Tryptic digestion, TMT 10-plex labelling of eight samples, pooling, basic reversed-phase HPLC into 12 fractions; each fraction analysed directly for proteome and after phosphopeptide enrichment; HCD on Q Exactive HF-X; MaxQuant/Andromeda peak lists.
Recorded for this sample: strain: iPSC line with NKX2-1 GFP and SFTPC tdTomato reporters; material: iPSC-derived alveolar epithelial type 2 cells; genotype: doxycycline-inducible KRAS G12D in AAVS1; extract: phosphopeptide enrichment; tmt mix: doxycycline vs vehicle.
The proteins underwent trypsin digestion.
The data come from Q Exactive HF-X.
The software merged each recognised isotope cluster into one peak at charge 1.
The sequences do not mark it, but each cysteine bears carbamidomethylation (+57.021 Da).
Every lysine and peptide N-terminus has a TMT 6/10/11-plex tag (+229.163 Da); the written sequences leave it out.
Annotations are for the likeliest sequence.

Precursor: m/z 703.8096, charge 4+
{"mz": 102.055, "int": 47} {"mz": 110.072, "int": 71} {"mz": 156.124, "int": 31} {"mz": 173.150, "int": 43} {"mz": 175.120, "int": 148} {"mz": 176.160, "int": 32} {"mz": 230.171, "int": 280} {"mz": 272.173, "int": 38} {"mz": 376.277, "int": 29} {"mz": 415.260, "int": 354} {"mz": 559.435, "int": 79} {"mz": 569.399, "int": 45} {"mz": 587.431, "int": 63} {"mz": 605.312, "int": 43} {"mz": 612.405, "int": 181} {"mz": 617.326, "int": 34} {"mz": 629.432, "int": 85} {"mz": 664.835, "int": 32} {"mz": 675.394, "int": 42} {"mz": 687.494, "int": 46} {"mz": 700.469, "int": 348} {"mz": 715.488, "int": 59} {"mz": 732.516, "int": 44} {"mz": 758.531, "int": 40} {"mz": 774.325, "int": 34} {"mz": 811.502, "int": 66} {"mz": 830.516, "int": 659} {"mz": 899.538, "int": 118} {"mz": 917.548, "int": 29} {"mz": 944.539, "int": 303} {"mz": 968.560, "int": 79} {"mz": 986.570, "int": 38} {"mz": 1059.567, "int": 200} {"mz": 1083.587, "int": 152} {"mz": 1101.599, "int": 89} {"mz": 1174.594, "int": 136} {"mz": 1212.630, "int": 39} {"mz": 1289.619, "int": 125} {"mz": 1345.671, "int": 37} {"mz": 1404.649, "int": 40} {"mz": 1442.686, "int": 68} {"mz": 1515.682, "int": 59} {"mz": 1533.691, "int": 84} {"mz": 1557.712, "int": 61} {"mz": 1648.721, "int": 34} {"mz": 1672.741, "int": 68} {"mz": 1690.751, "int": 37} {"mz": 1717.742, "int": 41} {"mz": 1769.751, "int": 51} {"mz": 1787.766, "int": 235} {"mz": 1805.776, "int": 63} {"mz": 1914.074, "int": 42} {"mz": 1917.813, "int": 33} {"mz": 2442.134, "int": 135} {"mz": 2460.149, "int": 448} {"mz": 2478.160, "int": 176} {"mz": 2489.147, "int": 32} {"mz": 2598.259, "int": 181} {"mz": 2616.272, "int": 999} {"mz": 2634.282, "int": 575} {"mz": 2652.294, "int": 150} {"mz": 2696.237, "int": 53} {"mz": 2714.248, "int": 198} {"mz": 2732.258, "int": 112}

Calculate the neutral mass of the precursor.
Neutral mass: 2811.209 Da; formula: (m/z − 1.00728) × 4.

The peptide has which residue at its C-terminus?
Arginine, R.

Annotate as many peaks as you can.
- 175.120: y1+ +R
- 629.432: y3+ +PK
- 700.469: y4+ +A
- 415.260: y5++ +E
- 944.539: y6+ +D
- 1059.567: y7+ +D
- 1174.594: y8+ +D
- 1289.619: y9+ +D
- 1404.649: y10+ +D
- 1533.691: y11+ +E
- 1648.721: y12+ +D
- 587.431: b1+ +K
- 715.488: b2+ +Q
- 830.516: b3+ +D
- 612.405: y3-NH3+
- 811.502: y5-H2O+
- 1515.682: y11-H2O+
- 1717.742: y13-H3PO4+
- 899.538: b4-H3PO4+
- 559.435: a1+
- 687.494: a2+
- 102.055: imm. E
- 230.171: cleaved tag

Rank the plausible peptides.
{"KQDS[Phospho]S[Phospho]DEDDDDDEAPKR": "firm, 99%"}

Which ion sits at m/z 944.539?
m/z 944.539 is y6+: the last 6 residues (DEAPKR), charge 1+.

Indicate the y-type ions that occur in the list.
y1, y3, y4, y5, y6, y7, y8, y9, y10, y11 and y12.

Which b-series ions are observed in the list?
b1, b2 and b3.